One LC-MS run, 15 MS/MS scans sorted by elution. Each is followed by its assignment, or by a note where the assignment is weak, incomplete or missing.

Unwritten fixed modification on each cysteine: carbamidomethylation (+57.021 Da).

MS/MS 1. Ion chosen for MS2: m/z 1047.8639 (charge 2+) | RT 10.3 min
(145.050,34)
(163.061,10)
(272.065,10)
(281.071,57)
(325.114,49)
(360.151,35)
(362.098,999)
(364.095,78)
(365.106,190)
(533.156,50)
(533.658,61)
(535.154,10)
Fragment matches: nothing assigned
Putative peptide: no confident match

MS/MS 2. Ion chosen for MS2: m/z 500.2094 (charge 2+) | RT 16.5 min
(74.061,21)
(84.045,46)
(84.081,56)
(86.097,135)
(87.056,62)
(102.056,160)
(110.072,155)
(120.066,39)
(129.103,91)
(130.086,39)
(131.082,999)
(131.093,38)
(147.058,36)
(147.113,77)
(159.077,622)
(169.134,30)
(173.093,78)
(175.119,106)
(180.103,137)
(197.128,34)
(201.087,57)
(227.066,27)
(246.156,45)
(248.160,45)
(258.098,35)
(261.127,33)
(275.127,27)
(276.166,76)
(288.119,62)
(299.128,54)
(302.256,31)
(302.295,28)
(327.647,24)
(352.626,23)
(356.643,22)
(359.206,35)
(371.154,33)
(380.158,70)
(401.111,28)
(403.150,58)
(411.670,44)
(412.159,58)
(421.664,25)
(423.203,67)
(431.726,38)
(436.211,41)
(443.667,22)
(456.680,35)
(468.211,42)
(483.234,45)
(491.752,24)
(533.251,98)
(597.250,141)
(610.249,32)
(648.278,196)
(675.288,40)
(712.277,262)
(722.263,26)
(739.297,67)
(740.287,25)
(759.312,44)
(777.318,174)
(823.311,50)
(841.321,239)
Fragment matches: nothing assigned
Putative peptide: no reliable match

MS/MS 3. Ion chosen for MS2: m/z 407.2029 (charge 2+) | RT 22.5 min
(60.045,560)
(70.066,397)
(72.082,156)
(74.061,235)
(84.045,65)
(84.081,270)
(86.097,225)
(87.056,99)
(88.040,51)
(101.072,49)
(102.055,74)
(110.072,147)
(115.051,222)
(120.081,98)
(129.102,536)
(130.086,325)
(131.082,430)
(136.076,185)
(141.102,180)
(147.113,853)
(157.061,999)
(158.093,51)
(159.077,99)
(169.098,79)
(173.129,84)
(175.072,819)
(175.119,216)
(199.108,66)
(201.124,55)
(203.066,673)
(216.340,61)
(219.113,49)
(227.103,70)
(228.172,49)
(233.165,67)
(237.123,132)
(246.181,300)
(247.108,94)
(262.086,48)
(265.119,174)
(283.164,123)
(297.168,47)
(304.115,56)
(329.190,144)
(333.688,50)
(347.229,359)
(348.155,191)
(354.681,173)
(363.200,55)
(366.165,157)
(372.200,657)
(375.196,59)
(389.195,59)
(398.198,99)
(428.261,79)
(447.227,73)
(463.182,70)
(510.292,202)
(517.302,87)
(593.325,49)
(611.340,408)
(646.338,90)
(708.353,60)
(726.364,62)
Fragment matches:
147.11,y1+
246.18,y2+
347.23,y3+
510.29,y4+
611.34,y5+
726.36,y6+
203.07,b2+
304.12,b3+
129.10,y1-H2O+
130.09,y1-NH3+
228.17,y2-H2O+
593.33,y5-H2O+
297.17,y5-H2O++
708.35,y6-H2O+
354.68,y6-H2O++
60.05,a1+
175.07,a2+
398.20,prec-H2O++
173.13,int. TV-CO
201.12,int. TV
237.12,int. TY-CO
247.11,int. TY-H2O
265.12,int. TY
348.16,int. TYT-H2O
366.17,int. TYT
72.08,imm. V
74.06,imm. T
84.08,imm. K-NH3
88.04,imm. D
136.08,imm. Y
Putative peptide: SDTYTVK 95%
Bond coverage: 6 of 6
Organism: Ectocarpus siliculosus
Order taken from the database: none

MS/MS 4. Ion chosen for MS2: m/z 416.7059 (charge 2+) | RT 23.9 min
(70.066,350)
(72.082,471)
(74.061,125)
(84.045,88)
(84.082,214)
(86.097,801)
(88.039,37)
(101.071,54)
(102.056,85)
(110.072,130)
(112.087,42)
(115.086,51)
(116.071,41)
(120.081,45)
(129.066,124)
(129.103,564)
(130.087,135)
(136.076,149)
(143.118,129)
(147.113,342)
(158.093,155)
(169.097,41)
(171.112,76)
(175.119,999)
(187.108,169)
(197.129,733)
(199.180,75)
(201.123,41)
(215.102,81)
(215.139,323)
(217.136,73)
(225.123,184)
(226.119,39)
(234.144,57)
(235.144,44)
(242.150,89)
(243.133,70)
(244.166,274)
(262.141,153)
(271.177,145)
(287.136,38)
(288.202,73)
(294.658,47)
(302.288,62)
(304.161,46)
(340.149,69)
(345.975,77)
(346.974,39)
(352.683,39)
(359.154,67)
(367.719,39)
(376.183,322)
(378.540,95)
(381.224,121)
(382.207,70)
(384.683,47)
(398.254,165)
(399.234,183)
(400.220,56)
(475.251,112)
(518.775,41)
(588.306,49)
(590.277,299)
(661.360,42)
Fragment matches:
147.11,y1+
262.14,y2+
376.18,y3+
475.25,y4+
590.28,y5+
243.13,b2+
129.10,y1-H2O+
130.09,y1-NH3+
359.15,y3-NH3+
225.12,b2-H2O+
340.15,b3-H2O+
102.06,a1+
215.14,a2+
72.08,imm. V
84.05,imm. E-H2O
84.08,imm. K-NH3
86.10,imm. L/I
88.04,imm. D
Putative peptide: EIDVNDK 90%
Bond coverage: 5 of 6
Organism: Ectocarpus siliculosus
Order taken from the database: E1-I2

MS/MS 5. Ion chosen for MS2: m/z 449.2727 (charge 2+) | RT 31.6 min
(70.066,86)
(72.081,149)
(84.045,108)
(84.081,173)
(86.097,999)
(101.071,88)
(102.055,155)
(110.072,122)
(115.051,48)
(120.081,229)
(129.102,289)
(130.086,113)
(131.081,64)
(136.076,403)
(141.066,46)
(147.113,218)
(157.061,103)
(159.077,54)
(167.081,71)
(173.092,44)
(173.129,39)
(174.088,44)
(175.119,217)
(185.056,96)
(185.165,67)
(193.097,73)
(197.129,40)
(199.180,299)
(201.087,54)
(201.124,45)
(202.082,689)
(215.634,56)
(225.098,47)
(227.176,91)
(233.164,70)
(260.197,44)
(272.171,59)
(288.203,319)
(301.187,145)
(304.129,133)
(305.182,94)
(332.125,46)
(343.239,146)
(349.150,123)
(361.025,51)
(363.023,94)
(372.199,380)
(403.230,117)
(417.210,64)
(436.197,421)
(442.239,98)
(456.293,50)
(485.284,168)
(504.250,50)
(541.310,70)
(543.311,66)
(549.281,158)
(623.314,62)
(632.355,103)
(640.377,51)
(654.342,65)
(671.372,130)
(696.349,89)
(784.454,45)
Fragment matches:
147.11,y1+
343.24,y3+
543.31,y5+
671.37,y6+
784.45,y7+
227.18,b2+
129.10,y1-H2O+
130.09,y1-NH3+
654.34,y6-NH3+
199.18,a2+
70.07,imm. P
72.08,imm. V
84.05,imm. E-H2O
84.08,imm. K-NH3
86.10,imm. L/I
101.07,imm. Q
102.06,imm. E
Putative peptide: ILQAEPVK 80%
Another precursor seems to contribute: SNFLGGM(ox)R [z=2] - y1+ 175.12, b2+ 202.08, b3+ 349.15, y4+ 436.20, y5+ 549.28, y6+ 696.35

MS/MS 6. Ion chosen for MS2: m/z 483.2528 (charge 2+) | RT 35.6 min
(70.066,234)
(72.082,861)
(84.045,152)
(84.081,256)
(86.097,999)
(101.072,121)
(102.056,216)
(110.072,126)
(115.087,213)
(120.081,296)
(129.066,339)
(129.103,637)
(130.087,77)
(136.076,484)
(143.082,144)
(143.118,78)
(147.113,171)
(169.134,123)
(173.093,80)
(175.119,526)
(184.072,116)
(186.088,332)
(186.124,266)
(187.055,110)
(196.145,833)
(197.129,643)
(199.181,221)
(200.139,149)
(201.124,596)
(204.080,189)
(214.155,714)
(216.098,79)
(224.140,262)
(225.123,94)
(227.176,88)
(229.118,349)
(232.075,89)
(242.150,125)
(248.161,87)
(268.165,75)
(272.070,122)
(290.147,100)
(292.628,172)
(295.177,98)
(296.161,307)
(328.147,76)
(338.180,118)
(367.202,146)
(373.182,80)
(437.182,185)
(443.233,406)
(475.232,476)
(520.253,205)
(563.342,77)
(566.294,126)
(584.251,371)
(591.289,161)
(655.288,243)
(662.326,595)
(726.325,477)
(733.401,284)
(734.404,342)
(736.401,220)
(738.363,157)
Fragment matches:
147.11,y1+
248.16,y2+
563.34,y5+
129.10,y1-H2O+
130.09,y1-NH3+
272.07,b2-H2O+
102.06,a1+
84.05,imm. E-H2O
84.08,imm. K-NH3
86.10,imm. L/I
Putative peptide: ECLTTLTK 50%
Another precursor seems to contribute: QIAAFM(ox)DR [z=2] - y1+ 175.12, b2+ 242.15, y2+ 290.15, y3+ 437.18, y4+ 584.25, y5+ 655.29, y6+ 726.33

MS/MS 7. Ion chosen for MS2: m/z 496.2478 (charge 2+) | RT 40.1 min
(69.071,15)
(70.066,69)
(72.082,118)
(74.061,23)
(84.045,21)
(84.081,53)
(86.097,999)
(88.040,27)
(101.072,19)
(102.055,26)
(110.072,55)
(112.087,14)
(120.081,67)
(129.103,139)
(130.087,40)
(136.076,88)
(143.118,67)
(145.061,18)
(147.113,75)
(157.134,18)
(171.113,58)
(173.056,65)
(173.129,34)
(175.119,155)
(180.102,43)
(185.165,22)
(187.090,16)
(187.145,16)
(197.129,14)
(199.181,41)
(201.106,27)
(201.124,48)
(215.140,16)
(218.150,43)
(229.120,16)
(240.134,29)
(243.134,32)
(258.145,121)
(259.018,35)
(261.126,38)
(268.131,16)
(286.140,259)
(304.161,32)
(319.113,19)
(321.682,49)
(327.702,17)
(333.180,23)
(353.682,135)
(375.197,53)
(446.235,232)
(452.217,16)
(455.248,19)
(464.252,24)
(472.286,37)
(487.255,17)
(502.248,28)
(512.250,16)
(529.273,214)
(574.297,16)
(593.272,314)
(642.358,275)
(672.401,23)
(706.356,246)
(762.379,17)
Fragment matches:
175.12,y1+
304.16,y2+
375.20,y3+
446.24,y4+
593.27,y5+
706.36,y6+
353.68,y6++
173.06,b2+
286.14,b3+
529.27,y5-CH4SO+
642.36,y6-CH4SO+
321.68,y6-CH4SO++
268.13,b3-H2O+
88.04,a1+
145.06,a2+
258.15,a3+
464.25,prec-CH4SO++
143.12,int. GI-CO
171.11,int. GI
261.13,int. IM(ox)
84.05,imm. E-H2O
86.10,imm. L/I
102.06,imm. E
112.09,imm. R-NH3
Putative peptide: DGIIM(ox)AAER 98%
Bond coverage: 7 of 8
Organism: Ectocarpus siliculosus
Order taken from the database: D1-G2

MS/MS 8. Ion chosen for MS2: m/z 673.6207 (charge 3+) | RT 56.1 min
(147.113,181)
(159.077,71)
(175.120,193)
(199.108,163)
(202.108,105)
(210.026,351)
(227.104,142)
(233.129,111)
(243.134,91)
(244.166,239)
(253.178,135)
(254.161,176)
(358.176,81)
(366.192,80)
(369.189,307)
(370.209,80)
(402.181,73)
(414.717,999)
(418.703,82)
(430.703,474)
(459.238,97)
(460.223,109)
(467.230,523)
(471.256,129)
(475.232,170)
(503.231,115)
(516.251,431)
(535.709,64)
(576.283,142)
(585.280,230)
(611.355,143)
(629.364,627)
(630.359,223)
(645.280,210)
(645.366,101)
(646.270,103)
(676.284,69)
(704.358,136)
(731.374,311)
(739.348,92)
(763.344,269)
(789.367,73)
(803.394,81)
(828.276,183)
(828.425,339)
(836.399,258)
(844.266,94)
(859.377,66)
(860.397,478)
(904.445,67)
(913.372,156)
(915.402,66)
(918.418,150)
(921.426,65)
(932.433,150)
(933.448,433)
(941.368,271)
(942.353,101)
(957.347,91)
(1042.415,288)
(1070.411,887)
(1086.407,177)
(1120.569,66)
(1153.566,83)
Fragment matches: nothing assigned
Putative peptide: unassigned

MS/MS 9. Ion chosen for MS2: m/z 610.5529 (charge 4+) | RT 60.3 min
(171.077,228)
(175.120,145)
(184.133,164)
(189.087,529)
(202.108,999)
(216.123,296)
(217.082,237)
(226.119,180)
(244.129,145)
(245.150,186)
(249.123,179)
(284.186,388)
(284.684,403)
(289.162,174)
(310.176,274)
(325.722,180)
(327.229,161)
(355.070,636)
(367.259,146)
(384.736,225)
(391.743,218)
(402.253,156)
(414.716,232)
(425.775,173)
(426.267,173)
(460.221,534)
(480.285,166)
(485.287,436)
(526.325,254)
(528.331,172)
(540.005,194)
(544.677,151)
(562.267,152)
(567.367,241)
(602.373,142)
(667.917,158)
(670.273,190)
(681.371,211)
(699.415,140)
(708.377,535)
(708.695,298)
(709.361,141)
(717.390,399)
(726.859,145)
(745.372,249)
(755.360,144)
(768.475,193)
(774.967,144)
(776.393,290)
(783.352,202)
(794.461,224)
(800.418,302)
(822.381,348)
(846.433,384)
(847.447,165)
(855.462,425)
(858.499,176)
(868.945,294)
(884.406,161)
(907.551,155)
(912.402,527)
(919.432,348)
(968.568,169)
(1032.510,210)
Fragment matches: nothing assigned
Putative peptide: no reliable match

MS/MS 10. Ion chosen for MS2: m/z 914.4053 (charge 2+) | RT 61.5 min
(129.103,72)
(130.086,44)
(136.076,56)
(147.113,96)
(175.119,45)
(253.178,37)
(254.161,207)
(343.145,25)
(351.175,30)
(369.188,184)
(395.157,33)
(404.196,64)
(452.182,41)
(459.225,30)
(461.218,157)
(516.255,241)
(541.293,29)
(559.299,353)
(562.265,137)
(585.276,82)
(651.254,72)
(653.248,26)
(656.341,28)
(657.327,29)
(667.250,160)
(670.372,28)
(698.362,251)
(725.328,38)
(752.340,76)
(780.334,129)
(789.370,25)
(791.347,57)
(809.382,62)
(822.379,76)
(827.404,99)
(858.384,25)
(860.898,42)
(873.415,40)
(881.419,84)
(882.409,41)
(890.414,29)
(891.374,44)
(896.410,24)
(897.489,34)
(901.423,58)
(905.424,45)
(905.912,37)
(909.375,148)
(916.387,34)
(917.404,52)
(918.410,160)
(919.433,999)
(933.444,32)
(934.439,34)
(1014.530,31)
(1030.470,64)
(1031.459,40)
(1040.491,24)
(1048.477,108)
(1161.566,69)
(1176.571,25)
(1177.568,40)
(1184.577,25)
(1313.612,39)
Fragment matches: nothing assigned
Putative peptide: not identified

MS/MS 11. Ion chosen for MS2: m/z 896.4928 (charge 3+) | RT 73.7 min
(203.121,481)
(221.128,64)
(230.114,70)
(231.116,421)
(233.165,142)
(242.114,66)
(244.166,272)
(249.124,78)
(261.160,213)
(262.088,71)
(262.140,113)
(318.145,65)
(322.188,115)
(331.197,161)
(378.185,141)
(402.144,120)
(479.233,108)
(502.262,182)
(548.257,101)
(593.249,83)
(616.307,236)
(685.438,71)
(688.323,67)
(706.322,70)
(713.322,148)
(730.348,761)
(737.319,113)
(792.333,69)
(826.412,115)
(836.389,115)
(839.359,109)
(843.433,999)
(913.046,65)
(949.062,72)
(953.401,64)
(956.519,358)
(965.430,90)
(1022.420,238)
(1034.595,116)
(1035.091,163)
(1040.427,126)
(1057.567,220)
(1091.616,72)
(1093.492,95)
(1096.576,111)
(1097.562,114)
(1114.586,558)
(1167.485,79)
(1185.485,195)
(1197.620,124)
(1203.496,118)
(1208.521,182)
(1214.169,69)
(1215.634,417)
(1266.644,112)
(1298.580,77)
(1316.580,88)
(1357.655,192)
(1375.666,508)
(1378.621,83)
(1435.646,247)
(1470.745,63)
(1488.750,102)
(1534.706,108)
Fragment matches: nothing assigned
Putative peptide: unidentified

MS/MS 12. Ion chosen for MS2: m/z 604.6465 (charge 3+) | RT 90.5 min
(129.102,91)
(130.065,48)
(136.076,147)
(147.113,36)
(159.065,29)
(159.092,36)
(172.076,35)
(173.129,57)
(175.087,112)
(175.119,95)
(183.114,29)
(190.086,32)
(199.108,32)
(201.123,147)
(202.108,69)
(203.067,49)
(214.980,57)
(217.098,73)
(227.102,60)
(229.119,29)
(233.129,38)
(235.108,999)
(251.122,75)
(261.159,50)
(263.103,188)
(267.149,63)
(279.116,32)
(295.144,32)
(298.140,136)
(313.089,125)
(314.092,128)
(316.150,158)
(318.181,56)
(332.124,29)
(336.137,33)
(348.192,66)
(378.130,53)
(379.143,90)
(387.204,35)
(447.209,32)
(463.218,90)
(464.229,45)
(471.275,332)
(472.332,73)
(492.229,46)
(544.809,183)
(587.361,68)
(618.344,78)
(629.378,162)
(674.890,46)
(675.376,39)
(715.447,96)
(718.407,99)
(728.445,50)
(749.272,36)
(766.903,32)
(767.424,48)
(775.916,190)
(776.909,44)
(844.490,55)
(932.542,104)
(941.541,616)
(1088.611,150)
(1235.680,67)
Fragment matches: nothing assigned
Putative peptide: no reliable match

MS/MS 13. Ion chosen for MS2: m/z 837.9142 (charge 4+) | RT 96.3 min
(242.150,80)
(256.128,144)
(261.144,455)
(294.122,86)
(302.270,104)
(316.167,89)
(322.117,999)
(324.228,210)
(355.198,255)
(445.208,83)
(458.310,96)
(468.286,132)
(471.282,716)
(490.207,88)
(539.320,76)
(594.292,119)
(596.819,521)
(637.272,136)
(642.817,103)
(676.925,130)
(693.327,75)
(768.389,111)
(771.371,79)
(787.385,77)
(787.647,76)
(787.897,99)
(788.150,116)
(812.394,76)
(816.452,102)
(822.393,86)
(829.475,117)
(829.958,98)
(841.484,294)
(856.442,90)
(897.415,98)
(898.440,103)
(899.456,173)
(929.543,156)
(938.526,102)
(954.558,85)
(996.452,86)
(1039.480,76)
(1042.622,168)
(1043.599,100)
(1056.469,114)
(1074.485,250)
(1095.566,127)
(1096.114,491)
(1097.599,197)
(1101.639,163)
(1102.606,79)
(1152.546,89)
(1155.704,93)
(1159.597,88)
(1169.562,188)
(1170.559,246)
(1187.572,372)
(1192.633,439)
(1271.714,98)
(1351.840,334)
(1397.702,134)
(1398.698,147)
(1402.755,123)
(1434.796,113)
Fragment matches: nothing assigned
Putative peptide: no peptide assigned

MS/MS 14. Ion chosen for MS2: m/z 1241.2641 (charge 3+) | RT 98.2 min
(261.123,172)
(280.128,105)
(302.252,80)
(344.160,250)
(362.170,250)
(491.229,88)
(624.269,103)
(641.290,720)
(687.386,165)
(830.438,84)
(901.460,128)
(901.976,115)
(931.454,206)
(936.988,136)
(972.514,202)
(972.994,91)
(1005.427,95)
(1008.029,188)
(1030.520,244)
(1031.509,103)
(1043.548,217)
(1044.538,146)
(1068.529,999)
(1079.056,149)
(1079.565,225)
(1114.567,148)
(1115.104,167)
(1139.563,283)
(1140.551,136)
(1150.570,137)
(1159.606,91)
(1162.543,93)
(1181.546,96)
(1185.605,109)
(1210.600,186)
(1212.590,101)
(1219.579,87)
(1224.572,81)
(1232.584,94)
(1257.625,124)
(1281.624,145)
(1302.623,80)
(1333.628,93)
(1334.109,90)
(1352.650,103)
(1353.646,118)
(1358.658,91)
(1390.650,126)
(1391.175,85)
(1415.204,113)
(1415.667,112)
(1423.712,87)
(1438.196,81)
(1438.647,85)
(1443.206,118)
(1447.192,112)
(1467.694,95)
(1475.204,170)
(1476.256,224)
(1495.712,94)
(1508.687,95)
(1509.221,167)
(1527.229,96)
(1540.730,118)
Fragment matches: nothing assigned
Putative peptide: unidentified

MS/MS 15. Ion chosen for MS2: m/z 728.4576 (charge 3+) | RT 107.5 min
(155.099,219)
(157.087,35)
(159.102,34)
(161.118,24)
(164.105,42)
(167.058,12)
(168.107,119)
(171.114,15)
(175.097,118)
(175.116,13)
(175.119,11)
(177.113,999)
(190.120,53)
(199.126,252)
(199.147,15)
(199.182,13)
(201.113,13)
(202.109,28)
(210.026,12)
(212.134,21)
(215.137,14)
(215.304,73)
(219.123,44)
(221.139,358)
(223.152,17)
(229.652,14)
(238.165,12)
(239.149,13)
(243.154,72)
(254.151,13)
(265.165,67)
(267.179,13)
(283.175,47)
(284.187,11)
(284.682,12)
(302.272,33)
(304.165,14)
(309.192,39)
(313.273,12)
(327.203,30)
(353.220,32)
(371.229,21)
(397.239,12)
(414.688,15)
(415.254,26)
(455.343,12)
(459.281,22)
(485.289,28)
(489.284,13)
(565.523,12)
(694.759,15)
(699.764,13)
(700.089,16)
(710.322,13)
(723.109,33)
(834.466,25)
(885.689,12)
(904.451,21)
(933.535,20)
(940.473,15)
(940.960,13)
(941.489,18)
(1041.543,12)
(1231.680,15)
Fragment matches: nothing assigned
Putative peptide: none found

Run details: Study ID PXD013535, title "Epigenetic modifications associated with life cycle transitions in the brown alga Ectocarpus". The sample under study is from Ectocarpus siliculosus. The study surveys histone post-translational modifications in the brown alga Ectocarpus by mass spectrometry of gel-purified histones. It combines this census with ChIP-seq and RNA-seq of sporophyte and gametophyte generations to relate histone marks to generation-biased gene expression. The deposited runs are identification runs. Sample details: strain: Ec32; material: histones from isolated nuclei; extract: acid-extracted histones, SDS-PAGE gel band, protease digest. Proteins were subjected to digestion with trypsin. Instrument used: Q Exactive HF-X. Fragmentation used: HCD.